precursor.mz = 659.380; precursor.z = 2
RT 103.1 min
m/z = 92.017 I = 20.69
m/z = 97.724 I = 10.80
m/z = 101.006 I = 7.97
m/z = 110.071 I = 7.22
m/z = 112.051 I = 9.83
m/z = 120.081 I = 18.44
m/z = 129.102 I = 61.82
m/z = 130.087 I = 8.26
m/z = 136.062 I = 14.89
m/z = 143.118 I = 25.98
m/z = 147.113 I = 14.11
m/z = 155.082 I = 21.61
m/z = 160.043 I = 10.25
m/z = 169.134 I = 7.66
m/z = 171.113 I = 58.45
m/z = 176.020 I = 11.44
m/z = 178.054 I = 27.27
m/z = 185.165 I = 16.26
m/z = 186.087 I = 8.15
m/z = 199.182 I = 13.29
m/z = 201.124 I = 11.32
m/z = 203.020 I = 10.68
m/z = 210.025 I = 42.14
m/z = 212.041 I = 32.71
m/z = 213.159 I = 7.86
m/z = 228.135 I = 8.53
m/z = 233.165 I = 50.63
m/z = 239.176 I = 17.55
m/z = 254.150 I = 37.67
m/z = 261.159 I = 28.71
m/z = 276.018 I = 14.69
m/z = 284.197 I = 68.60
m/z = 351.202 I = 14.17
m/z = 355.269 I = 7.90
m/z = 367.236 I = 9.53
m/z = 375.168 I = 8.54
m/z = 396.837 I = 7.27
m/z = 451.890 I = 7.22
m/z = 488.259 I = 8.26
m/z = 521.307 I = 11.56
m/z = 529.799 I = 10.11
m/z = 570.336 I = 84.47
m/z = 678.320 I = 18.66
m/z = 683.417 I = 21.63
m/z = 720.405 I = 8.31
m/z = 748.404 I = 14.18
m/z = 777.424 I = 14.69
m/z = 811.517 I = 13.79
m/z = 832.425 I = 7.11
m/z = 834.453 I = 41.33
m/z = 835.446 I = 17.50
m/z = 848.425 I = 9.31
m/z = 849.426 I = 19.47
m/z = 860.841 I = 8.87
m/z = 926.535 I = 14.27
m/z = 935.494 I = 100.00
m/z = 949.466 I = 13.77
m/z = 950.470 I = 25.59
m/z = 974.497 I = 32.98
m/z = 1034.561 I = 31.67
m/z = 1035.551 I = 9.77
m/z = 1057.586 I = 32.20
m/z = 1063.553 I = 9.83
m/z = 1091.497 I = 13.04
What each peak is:
147.113,y1
351.202,y3
521.307,y5
720.405,y7
777.424,y8
834.453,y9
935.494,y10
1034.561,y11
171.113,b2
284.197,b3
129.102,y1-H2O
130.087,y1-NH3
143.118,a2
186.087,int(GGA)
228.135,int(GIG)
120.081,Imm-F
Likeliest peptide: VALVTGGAQGIGFK, confident, 99%
Molecular formula: C60H100N16O17
Theoretical neutral mass: 1316.7452 Da
Intensity explained: 37%
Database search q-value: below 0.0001
Protein match: Diacetyl reductase [(S)-acetoin forming] (butA, P66775)
Protein positions: 6-19

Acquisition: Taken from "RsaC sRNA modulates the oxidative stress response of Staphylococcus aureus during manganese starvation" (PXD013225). Origin (species): Staphylococcus aureus. Sample details: material: cytoplasmic proteins; method: label-free nanoLC-MS/MS. The peptides result from digestion with trypsin.